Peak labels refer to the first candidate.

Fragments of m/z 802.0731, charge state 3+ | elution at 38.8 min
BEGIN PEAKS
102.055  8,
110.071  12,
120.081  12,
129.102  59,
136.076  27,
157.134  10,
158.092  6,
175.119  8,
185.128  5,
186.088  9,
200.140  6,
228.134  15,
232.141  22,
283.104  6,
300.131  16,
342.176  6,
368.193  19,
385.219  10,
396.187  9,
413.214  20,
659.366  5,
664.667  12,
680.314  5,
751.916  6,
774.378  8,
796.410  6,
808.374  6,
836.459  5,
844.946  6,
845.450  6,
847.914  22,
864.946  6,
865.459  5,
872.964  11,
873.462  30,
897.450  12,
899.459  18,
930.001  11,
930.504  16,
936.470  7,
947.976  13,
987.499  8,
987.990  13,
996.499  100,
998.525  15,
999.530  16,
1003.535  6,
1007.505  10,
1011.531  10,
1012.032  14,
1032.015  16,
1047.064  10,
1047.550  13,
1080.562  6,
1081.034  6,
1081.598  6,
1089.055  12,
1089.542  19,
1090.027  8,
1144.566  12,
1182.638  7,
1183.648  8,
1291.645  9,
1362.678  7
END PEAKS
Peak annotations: 110.071 -> imm(H) | 120.081 -> imm(F) | 158.092 -> y1-NH3 | 175.119 -> y1 | 186.088 -> NA internal | 200.140 -> a3 | 228.134 -> b3 | 232.141 -> y2 | 342.176 -> b4 | 385.219 -> a5 | 396.187 -> b5-NH3 | 413.214 -> b5 | 680.314 -> y5 | 774.378 -> y13²⁺ | 808.374 -> y6 | 847.914 -> y14²⁺ | 897.450 -> y15²⁺ | 936.470 -> y7 | 947.976 -> y16²⁺ | 987.499 -> y17-H2O²⁺ | 987.990 -> y17-NH3²⁺ | 996.499 -> y17²⁺ | 1007.505 -> y8 | 1032.015 -> y18²⁺ | 1144.566 -> y9 | 1291.645 -> y10 | 1362.678 -> y11
Peptide call: GGINAPTVFNAAFHAKQFWDGR (confidence 0.99)
Molecular formula: C111H158N32O29 | Calculated monoisotopic mass: 2403.1872 Da | Precursor mass error: +4.2 ppm | Source protein: Cytochrome-c peroxidase (Amuc_1091, B2UR32) | Neutral mass: 2403.197 Da | Order not fixed by the main ion series: G1-I3, N10-A11, F18-D20

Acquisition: The origin of the sample is Akkermansia muciniphila ATCC BAA-835. The sample: strain: MucT (ATCC BAA-835); material: cells; medium: basal medium; treatment: vehicle control; time: 21 h. The sample was digested using trypsin. Measured on Orbitrap Exploris 480 (HCD).